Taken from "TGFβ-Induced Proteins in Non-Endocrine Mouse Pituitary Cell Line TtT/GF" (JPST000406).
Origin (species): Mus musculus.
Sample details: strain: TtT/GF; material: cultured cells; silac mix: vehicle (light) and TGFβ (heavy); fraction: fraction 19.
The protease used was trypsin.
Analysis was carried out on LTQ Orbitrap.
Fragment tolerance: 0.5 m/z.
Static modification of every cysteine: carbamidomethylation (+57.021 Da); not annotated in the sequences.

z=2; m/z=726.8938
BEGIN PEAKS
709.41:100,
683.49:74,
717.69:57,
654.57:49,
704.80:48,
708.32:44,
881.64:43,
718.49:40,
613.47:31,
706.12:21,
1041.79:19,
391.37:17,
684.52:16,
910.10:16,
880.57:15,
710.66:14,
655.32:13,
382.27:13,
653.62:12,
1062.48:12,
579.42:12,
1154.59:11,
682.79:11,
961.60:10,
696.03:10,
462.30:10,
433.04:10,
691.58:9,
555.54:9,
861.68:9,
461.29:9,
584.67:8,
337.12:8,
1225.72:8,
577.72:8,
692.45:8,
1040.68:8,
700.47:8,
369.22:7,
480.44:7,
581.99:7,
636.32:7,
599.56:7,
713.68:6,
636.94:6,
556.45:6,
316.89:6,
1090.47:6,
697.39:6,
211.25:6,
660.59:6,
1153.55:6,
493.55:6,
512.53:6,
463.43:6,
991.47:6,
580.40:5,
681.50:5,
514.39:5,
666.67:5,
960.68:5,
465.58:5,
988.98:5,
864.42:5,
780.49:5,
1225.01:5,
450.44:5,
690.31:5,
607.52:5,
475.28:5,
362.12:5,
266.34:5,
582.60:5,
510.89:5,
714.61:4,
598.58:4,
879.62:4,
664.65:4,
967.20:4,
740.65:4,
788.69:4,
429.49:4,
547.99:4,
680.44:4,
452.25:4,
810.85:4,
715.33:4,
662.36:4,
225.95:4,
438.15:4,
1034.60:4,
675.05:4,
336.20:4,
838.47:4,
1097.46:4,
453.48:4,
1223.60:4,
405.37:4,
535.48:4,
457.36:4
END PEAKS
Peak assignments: {"391.37": "y3 +PLR(+6.02)", "462.30": "y4 +A", "599.56": "y5 +H", "881.64": "y8 +PAN", "1041.79": "y9 +C", "1154.59": "y10 +L", "1225.72": "y11 +A", "613.47": "y11++", "740.65": "b7", "991.47": "b9 +NH", "1062.48": "b10 +A", "211.25": "b2-NH3", "717.69": "parent-H2O++"}
Interpretation: NLALCPANHAPLR(+6.02)
Probability: 99%
Competing matches: -
Modifications: a heavy SILAC label on R13 | Chemical formula: C56[13C]6H103N21O17S | Error: -2.2 ppm | Cleavages seen: 8 of 12 | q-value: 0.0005 | Residues the ladder does not order: N1-L2, P6-A7, P11-R13